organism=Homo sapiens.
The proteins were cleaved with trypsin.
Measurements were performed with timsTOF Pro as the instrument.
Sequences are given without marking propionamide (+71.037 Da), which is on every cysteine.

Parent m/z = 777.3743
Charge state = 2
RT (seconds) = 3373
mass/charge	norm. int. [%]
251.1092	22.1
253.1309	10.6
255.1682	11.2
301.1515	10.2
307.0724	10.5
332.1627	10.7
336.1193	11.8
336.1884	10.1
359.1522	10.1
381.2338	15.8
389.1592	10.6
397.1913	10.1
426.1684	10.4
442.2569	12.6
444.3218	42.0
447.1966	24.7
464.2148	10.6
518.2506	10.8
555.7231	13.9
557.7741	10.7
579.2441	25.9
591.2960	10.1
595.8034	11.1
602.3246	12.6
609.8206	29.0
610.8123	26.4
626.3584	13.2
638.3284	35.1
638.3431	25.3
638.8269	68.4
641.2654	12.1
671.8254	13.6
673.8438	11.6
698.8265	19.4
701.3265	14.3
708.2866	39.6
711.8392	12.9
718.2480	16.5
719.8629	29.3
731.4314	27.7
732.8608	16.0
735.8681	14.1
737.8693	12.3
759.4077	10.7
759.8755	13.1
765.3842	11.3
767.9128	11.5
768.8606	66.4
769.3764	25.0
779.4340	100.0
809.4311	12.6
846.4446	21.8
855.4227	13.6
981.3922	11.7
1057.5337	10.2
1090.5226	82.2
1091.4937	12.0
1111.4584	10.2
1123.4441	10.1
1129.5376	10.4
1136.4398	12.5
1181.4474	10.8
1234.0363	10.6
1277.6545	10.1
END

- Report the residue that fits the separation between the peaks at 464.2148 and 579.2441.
  The peaks are 115.0293 apart, matching aspartate (D) with residue mass 115.0269.

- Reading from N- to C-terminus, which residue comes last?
  It is lysine (K).

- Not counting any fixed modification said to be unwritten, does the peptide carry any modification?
  None.

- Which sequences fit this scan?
  1. DYGKDEDSAEALLK (prob. 99%)

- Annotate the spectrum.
  444.3218  y4
731.4314  y7
846.4446  y8
1090.5226  y10
609.8206  y11++
638.3284  y12++
719.8629  y13++
336.1193  b3
464.2148  b4
579.2441  b5
708.2866  b6
981.3922  b9
555.7231  b10++
1181.4474  b11
768.8606  precursor-NH3++
301.1515  int. GKD